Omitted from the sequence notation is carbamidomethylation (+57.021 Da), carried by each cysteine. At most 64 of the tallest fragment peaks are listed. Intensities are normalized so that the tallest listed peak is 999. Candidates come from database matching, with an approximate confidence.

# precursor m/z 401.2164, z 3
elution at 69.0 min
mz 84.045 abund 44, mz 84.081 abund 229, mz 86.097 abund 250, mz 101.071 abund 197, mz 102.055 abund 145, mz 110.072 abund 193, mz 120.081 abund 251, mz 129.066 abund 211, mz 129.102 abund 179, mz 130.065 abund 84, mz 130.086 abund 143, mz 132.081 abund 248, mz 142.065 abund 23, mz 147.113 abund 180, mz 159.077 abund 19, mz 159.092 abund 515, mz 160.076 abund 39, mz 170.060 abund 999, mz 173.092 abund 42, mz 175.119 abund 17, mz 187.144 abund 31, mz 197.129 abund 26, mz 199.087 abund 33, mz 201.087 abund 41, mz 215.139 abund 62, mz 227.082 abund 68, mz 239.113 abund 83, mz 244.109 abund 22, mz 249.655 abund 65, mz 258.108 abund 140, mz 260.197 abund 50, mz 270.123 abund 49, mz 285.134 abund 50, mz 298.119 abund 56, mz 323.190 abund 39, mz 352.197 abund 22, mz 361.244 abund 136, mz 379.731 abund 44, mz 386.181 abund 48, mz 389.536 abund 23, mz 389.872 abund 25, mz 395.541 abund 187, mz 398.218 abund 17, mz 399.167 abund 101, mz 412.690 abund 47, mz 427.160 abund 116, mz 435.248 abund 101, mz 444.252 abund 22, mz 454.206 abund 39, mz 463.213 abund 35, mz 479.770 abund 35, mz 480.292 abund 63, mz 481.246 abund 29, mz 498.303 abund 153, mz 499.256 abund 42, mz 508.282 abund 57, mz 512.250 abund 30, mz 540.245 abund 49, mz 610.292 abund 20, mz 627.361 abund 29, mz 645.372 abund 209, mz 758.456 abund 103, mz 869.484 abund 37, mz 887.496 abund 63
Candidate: WGAEIFHTLK
Assignment confidence: 99%
PTMs: none
Chemical formula: C58H84N14O14
Mass error: -1.5 ppm
Explained intensity: 67%
Bond coverage: 9 of 9
Fragment ions: 84.045 imm E-H2O, 84.081 imm K-NH3, 86.097 imm L/I, 101.071 internal-GA-CO, 102.055 imm E, 110.072 imm H, 120.081 imm F, 129.066 internal-GA, 129.102 y1-H2O, 130.086 y1-NH3, 147.113 y1, 159.092 imm W, 173.092 internal-AE-CO, 187.144 internal-TL-CO, 197.129 internal-TL-H2O, 201.087 internal-AE, 215.139 internal-TL, 239.113 internal-HT, 244.109 b2, 249.655 y4²⁺, 258.108 internal-GAE, 260.197 y2, 285.134 internal-FH, 323.190 y5²⁺, 352.197 internal-HTL, 361.244 y3, 379.731 y6²⁺, 386.181 internal-FHT, 395.541 p-NH3³⁺, 398.218 internal-IFH, 435.248 y7-H2O²⁺, 444.252 y7²⁺, 479.770 y8²⁺, 480.292 y4-H2O, 498.303 y4, 508.282 y9²⁺, 627.361 y5-H2O, 645.372 y5, 758.456 y6, 869.484 y7-H2O, 887.496 y7

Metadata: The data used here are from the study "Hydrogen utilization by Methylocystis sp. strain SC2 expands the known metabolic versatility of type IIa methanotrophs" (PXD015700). The specimen is from Methylocystis hydrogenophila. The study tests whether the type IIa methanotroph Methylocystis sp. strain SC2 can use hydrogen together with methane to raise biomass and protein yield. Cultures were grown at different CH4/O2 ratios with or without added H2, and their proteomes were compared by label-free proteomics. Sample conditions: strain: SC2; material: cells. Peptides were generated by digestion with trypsin. Acquisition was done on Q Exactive.